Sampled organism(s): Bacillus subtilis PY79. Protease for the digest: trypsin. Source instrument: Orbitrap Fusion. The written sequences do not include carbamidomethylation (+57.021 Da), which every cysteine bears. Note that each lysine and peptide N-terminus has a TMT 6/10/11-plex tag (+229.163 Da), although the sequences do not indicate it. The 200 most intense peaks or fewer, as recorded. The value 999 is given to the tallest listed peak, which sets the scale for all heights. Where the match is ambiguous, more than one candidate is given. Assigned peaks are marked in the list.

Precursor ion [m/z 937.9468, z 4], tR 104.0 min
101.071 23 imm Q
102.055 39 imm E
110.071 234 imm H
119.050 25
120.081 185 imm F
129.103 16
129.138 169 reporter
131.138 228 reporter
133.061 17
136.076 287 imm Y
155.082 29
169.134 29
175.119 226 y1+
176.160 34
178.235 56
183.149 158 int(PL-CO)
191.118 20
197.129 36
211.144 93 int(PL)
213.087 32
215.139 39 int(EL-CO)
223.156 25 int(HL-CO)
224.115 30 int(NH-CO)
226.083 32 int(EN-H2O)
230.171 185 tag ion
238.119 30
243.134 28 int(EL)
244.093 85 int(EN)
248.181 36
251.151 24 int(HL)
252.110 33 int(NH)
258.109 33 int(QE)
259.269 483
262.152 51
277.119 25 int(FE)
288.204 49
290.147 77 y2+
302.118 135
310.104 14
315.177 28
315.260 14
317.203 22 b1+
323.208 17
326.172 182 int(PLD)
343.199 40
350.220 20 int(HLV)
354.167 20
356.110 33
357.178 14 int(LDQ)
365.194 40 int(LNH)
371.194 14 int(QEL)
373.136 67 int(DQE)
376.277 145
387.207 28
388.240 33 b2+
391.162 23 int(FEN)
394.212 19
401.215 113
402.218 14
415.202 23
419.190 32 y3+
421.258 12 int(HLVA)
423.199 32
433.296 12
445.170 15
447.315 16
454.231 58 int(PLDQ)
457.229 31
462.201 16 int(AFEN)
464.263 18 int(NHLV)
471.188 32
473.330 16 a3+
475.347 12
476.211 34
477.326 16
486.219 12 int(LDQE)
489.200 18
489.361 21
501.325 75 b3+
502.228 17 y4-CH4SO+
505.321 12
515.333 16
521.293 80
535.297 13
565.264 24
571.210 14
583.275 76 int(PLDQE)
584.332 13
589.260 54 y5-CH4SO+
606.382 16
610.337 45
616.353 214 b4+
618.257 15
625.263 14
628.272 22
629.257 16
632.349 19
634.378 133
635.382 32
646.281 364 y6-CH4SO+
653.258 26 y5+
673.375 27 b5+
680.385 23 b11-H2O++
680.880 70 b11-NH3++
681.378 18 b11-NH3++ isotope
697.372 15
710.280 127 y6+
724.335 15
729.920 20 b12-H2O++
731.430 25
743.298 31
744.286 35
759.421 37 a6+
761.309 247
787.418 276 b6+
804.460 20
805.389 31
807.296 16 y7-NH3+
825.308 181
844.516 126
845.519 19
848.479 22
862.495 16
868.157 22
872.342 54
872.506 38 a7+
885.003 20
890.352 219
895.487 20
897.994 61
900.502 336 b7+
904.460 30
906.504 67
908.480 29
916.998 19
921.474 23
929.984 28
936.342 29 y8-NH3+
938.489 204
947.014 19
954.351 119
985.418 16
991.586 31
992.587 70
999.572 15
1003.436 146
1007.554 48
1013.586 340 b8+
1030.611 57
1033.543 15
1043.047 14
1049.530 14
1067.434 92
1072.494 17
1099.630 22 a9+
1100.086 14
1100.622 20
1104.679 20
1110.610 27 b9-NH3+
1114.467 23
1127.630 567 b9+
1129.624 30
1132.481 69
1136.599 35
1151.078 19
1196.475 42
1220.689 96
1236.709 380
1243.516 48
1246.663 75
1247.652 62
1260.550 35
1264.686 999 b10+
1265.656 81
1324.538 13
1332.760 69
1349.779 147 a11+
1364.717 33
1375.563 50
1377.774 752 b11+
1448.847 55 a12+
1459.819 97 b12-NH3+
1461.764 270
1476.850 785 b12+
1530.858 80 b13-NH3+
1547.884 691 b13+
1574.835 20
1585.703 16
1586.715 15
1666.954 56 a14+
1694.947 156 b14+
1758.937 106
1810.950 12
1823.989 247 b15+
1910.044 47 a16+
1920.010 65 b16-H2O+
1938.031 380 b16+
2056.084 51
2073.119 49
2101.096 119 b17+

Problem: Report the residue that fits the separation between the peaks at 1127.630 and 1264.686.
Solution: The match is histidine (H): gap 137.056, residue mass 137.059.

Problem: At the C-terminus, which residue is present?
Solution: R = arginine.

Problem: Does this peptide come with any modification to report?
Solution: Yes. Modification entry: oxidation on M28.

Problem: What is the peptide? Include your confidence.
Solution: SALDGNLLNHLVAFENYPLDQELENGSM[Oxidation]EDR, probability 90%
Apparently also in the isolation window: YQIPLFIVENGFGAVDTLEEDGKVHDPER, charge 4, m/z 937.24; its peaks: 401.215 = y3+, 521.293 = b2+, 634.378 = b3+, 731.430 = b4+, 844.516 = b5+, 991.586 = b6+